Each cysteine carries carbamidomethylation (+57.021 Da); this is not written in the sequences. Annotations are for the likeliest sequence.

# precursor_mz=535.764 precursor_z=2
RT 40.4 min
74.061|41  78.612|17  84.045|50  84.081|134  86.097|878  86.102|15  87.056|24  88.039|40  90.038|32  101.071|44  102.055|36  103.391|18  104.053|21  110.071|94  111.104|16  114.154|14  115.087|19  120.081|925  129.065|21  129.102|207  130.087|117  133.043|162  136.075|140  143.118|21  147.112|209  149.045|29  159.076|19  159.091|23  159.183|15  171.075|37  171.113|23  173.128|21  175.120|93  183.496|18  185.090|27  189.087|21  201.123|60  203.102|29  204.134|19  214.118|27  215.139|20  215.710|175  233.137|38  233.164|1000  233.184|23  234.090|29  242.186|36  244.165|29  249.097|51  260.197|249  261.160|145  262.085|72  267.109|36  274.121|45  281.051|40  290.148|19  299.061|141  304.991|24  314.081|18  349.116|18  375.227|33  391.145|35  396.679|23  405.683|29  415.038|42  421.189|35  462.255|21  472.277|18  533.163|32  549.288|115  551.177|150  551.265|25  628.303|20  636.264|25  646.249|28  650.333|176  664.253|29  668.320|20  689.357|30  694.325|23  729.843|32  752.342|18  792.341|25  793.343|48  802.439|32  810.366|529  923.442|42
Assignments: y1 +K at 147.112 | y2 +I at 260.197 | y3 +D at 375.227 | y4 +S at 462.255 | y5 +S at 549.288 | y6 +T at 650.333 | y7 +C at 810.366 | y7^2+ at 405.683 | y8 +I at 923.442 | b2 +FI at 261.160 | b3 +C at 421.189 | y1-18 at 129.102 | y1-17 at 130.087 | y2-18 at 242.186 | y7-17 at 793.343 | y7-18^2+ at 396.679 | a2 at 233.164 | int(TS-18) at 171.075 | int(TS) at 189.087 | int(CT-28) at 234.090 | int(CT) at 262.085 | int(IC) at 274.121 | int(CTS) at 349.116 | int(TSSD) at 391.145 | immonium T at 74.061 | immonium K-17 at 84.081 | immonium L/I at 86.097 | immonium D at 88.039 | immonium F at 120.081 | immonium C(cam) at 133.043
Suggested sequence: FICTSSDIK
Confidence: 99%
Modifications: only the fixed ones
Monoisotopic mass: 1069.5114 Da
Bonds covered: 8 of 8
Measured neutral mass: 1069.513 Da
Order taken from the database: none

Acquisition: Digested with trypsin. These are HCD spectra acquired on Q Exactive HF-X.